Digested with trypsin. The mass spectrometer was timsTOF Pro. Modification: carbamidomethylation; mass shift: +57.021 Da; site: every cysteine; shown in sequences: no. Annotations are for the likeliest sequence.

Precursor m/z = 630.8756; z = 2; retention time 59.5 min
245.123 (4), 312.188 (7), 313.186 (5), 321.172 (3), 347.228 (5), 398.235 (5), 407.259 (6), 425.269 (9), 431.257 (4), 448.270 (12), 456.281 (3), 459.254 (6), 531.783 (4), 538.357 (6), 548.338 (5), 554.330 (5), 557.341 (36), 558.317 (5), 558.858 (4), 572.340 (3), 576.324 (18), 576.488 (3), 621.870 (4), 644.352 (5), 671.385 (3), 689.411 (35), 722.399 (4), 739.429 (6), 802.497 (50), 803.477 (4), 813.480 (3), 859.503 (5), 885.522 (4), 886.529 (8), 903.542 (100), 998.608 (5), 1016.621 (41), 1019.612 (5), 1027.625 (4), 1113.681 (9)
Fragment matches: y3 +SLK (347.228); y4 +T (448.270); y5 +Q (576.324); y6 +L (689.411); y7 +L (802.497); y8 +T (903.542); y9 +I (1016.621); y10 +P (1113.681); y10++ (557.341); b2 +FP (245.123); b4 +IT (459.254); b5 +L (572.340); b7 +LQ (813.480); y5-H2O (558.317); y8-H2O (885.522); y8-NH3 (886.529); y9-H2O (998.608); y10-H2O++ (548.338); b5-H2O (554.330); precursor-H2O++ (621.870); internal-PIT (312.188); internal-PITL (425.269); internal-PITLL (538.357)
Hits: {"FPITLLQTSLK": "low, 50%", "FPITLLQTSIK": "low, 50%"}
Neutral mass: 1259.737 Da